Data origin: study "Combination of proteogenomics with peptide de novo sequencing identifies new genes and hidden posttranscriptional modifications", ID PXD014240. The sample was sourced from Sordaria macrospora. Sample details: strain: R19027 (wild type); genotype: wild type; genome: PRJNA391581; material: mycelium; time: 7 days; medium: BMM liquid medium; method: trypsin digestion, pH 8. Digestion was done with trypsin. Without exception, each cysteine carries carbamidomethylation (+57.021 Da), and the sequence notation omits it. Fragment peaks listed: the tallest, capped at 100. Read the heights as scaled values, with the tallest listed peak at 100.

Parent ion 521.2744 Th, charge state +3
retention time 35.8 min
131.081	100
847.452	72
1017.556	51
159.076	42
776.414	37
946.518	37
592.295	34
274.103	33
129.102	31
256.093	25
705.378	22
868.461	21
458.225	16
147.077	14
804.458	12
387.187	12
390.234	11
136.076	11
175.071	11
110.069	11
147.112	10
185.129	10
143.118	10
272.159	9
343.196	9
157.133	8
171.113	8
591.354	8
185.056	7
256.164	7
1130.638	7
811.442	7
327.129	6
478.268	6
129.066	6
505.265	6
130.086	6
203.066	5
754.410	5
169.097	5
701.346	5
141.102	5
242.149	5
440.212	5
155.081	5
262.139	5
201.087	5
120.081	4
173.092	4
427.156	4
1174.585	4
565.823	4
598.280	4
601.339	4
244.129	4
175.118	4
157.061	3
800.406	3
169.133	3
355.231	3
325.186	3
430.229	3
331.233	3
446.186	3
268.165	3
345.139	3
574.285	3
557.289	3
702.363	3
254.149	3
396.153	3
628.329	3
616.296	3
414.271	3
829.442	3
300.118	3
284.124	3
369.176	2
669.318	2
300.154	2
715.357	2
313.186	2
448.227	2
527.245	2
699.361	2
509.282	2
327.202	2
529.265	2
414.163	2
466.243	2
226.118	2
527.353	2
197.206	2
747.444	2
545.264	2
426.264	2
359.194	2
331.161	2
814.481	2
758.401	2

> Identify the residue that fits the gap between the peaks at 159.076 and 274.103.
The step is 115.027; aspartate (D) has residue mass 115.027 and matches it.

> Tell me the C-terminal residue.
That is lysine (K).

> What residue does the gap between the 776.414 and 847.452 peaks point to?
The spacing of 71.038 matches alanine (A), whose residue mass is 71.037.

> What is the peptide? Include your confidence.
* SADSALAVAAISDKDK - very high, 99%

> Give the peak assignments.
131.08,a2
847.45,y8
1017.56,y10
159.08,b2
776.41,y7
946.52,y9
592.30,y5
274.10,b3
129.10,y1-H2O
256.09,b3-H2O
705.38,y6
387.19,internal DSAL
390.23,y3
147.11,y1
185.13,internal AL
143.12,internal AV-CO
272.16,internal SAL
343.20,internal SALA
157.13,internal AL-CO
171.11,internal AV
185.06,internal DS-H2O
256.16,internal ALA
1130.64,y11
505.27,y4
130.09,y1-NH3
203.07,internal DS
242.15,internal AVA
262.14,y2
565.82,y11(2+)
598.28,b7-H2O
601.34,y12(2+)
244.13,y2-H2O
355.23,internal ALAV
446.19,internal SDKD
345.14,internal ADSA
574.29,y5-H2O
702.36,y14(2+)
254.15,internal SAL-H2O
616.30,b7
829.44,y8-H2O
715.36,b8
313.19,internal AVAA
527.25,b6-H2O
509.28,y10(2+)
414.16,b5-H2O
331.16,internal SDK
758.40,y7-H2O
Further peaks fit a co-eluting peptide: SSGGYIM(+15.99)ALK (2+, m/z 521.76): b2 175.07, y3 331.23, y4 478.27, y5 591.35, y7 811.44, y8 868.46